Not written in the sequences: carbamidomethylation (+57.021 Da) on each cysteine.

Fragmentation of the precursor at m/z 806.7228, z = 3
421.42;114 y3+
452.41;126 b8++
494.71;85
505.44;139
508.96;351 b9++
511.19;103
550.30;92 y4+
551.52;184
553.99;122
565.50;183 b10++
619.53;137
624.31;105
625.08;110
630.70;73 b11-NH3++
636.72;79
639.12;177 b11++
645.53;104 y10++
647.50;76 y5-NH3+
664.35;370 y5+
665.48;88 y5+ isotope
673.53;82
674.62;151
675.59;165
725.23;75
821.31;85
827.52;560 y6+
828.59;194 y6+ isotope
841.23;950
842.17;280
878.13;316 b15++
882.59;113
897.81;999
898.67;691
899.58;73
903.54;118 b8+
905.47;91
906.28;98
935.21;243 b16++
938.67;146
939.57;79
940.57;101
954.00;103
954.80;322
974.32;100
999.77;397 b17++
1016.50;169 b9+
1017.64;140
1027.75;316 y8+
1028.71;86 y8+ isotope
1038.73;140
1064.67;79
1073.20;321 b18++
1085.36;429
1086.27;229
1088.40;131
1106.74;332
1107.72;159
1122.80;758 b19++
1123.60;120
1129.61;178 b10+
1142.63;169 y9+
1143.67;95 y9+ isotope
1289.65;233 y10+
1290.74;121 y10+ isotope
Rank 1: VGNRDDVM[Oxidation]IIFDEAYNEFVR [high, 90%]
PTMs: oxidation on M8
Monoisotopic mass: 2417.1322 Da
Error: +6.0 ppm
Cleavages seen: 11 of 19
Species: Bdellovibrio bacteriovorus
Precursor neutral mass: 2417.147 Da

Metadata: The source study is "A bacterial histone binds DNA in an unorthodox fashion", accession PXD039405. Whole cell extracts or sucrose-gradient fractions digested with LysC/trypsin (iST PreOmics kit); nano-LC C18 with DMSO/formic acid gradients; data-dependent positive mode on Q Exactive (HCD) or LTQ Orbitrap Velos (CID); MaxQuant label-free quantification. The sample: organism: Bdellovibrio bacteriovorus; material: cells; extract: sucrose gradient top fraction (soluble cytosolic proteins); method: LTQ Orbitrap Velos, CID, 120 min stepped gradient. The digest was prepared with trypsin. The spectra were recorded with CID fragmentation. Fragments were measured at unit resolution, so match them within 0.5 m/z.